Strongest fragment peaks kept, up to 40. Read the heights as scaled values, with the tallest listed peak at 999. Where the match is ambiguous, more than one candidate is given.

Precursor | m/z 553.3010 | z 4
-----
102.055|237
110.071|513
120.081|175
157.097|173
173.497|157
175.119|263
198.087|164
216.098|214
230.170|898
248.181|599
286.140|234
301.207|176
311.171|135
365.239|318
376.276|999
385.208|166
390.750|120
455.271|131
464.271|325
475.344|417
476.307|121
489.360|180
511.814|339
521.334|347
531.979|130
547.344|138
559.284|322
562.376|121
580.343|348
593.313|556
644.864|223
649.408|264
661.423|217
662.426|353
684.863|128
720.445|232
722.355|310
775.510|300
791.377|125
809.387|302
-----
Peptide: (tmt)-AYEESLEHLETFK(tmt)R
Assignment confidence: 99%
Calculated mass: 2209.1785 Da
Precursor error: -1.6 ppm
Termini: one end was not made by the enzyme
Residues whose order the peaks leave open: T11-K13
Peak annotations: 175.119: y1, 390.750: y4++, 455.271: y5++, 511.814: y6++, 580.343: y7++, 644.864: y8++, 301.207: b1, 464.271: b2, 593.313: b3, 722.355: b4, 809.387: b5, 791.377: b5-H2O, 102.055: imm(E), 110.071: imm(H), 120.081: imm(F), 230.170: whole tag

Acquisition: Species: Sus scrofa domesticus. The sample: strain: Large White; material: myocardial tissue. Digestion of the proteins employed trypsin. These are HCD spectra acquired on Orbitrap Fusion.